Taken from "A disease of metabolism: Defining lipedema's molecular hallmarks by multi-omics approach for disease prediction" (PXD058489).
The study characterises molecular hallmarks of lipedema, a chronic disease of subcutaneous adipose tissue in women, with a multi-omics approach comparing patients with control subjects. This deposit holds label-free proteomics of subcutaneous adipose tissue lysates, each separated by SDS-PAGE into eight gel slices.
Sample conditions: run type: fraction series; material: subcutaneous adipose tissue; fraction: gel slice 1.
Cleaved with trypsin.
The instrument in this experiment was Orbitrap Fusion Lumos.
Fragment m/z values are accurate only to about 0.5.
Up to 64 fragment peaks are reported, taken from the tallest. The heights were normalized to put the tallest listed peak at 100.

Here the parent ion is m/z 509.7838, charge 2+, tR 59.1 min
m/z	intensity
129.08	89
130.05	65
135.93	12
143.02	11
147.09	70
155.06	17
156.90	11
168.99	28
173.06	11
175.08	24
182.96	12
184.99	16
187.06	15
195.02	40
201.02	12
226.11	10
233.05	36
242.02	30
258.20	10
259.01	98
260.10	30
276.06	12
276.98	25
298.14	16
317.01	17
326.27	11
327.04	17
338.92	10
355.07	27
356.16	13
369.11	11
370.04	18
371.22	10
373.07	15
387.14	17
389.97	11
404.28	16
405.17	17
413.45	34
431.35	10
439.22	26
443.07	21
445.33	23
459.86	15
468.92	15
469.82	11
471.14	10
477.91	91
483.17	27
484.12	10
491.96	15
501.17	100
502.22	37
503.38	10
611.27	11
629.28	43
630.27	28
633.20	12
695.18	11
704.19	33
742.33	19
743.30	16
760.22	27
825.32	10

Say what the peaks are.
y5+	501.17
b2-H2O+	259.01
y1-H2O+	129.08
y1+	147.09
y6+	629.28
y5+ isotope	502.22
y2+	260.10
y5-H2O+	483.17
b2+	276.98
y8++	445.33
y7+	742.33
y4-NH3+	387.14
y3+	317.01
y4+	404.28
b3+	389.97
y6-H2O+	611.27
y5-H2O+ isotope	484.12

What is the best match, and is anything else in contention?
[Acetyl]-SM[Oxidation]LKPSGLK
Est. probability: 99%